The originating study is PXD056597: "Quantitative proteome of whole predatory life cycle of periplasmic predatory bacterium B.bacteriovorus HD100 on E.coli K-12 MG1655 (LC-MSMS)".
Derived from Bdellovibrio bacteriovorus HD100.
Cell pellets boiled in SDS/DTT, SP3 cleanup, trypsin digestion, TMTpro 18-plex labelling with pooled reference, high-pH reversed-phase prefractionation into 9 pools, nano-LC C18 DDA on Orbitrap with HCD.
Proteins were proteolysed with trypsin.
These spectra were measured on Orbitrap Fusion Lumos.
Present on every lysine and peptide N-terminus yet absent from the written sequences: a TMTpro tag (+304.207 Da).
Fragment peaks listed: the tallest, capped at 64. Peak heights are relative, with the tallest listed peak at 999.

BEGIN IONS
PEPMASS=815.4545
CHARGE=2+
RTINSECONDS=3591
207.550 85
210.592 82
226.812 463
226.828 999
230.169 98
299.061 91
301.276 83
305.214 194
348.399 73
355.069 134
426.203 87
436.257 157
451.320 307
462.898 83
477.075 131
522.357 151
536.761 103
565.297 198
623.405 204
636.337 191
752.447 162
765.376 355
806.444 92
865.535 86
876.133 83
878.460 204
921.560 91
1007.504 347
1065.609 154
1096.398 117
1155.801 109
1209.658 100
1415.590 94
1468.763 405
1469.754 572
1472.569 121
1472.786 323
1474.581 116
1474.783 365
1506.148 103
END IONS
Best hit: MEAELETAK
Probability correct: 99%
PTMs: only the fixed ones; Elemental formula: C58[13C]14H122N12[15N]4O23S; Error: +0.2 ppm; Explained intensity: 35%; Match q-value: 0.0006; Stretches of unproven order: none
Fragment matches:
451.320  y1
522.357  y2
623.405  y3
752.447  y4
865.535  y5
1065.609  y7
436.257  b1
565.297  b2
636.337  b3
765.376  b4
878.460  b5
1007.504  b6
806.444  p-H2O^2
305.214  tag ion